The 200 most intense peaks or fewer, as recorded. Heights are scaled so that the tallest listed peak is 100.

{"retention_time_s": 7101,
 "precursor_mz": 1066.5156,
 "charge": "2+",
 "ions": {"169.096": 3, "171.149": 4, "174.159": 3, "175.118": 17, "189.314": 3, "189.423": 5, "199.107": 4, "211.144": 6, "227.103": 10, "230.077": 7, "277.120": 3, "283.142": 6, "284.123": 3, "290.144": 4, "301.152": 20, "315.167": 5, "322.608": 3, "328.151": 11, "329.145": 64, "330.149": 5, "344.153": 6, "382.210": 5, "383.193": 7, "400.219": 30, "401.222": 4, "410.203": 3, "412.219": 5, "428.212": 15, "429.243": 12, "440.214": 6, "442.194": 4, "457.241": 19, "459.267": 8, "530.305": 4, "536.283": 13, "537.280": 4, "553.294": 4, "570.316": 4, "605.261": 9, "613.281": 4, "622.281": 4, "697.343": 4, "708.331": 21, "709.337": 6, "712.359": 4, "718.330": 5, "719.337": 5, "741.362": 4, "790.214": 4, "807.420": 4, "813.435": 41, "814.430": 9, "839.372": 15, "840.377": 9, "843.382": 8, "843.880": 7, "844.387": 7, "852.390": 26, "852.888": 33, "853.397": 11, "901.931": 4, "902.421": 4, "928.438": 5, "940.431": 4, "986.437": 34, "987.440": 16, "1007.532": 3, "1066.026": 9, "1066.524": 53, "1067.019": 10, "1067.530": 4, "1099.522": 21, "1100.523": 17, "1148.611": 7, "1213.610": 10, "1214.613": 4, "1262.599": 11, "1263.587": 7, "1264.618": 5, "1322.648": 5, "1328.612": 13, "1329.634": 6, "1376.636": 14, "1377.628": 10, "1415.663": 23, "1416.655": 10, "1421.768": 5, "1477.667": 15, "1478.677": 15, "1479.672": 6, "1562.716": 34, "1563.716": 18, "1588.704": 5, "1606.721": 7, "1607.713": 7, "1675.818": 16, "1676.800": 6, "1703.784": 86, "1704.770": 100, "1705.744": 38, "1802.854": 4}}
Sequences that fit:
1) AASNIIFSN[+0.9840]GDLDPWAGGGIR (almost certain, 98%)
Molecular formula: C94H142N26O31 | Monoisotopic mass: 2131.0334 Da | Intensity explained: 28% | Backbone bonds with an ion: 10 of 20
Peak identities: {"175.118": "y1", "315.167": "internal-SNI", "344.153": "b4", "429.243": "a5", "440.214": "b5-17", "457.241": "b5", "459.267": "y5", "530.305": "y6", "553.294": "b6-17", "570.316": "b6", "708.331": "y14^2+", "813.435": "y8", "902.421": "b9-17", "1066.524": "parent^2+", "1067.019": "parent^2+ 13C", "1067.530": "parent^2+ 13C2", "1213.610": "y12", "1214.613": "y12 13C", "1328.612": "y13", "1415.663": "y14", "1416.655": "y14 13C", "1562.716": "y15", "1563.716": "y15 13C", "1675.818": "y16"}

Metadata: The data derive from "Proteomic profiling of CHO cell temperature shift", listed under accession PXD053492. The analysed material came from Cricetulus griseus. Conditions of this sample: strain: CHO-K1 (monoclonal antibody producing); material: cells; medium: SFM-II; treatment: 37 °C (no shift). Proteins were subjected to digestion with trypsin. Run on Orbitrap Eclipse, fragmented with HCD.